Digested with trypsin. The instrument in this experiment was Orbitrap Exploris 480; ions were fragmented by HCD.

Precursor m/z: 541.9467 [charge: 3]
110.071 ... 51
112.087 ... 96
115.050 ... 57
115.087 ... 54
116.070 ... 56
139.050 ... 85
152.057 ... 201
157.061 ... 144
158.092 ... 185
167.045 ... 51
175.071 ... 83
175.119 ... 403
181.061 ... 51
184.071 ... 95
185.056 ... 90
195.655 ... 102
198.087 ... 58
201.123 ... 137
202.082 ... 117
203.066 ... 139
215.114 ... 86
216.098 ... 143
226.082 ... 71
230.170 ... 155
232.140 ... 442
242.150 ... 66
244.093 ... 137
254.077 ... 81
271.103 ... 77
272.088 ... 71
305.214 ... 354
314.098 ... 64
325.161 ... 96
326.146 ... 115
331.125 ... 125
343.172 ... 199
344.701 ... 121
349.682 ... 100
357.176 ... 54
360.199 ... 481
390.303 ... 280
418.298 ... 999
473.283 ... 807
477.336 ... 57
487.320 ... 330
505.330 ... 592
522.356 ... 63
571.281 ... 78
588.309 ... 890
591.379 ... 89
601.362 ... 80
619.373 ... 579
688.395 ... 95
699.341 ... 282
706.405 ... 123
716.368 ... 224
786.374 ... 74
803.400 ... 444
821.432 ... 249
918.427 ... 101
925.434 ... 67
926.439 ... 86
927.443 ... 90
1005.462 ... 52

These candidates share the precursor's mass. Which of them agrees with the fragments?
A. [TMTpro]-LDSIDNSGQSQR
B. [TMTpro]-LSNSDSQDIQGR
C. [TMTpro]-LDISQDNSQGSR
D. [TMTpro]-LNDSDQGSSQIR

B - [TMTpro]-LSNSDSQDIQGR. For the b and y ions, the match counts are 2 for A, 14 for B, 2 for C and 2 for D.

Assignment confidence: 99%
Ion assignments: Imm-R-17 = 112.087, y1-17 = 158.092, int SD-28 = 175.071, y1 = 175.119, int SN-18 = 184.071, int SD-18 = 185.056, int SQ-18 = 198.087, int SN = 202.082, int SD = 203.066, y2-17 = 215.114, int SQ = 216.098, y2 = 232.140, int IQ = 242.150, int QD = 244.093, intact tag = 305.214, int DSQ = 331.125, y3-17 = 343.172, y6-18^2 = 349.682, int QDI = 357.176, y3 = 360.199, a1 = 390.303, b1 = 418.298, y4 = 473.283, a2 = 477.336, b2-18 = 487.320, b2 = 505.330, y5-17 = 571.281, y5 = 588.309, a3 = 591.379, b3-18 = 601.362, b3 = 619.373, b4-18 = 688.395, y6-17 = 699.341, b4 = 706.405, y6 = 716.368, y7-17 = 786.374, y7 = 803.400, b5 = 821.432, y8 = 918.427, y9 = 1005.462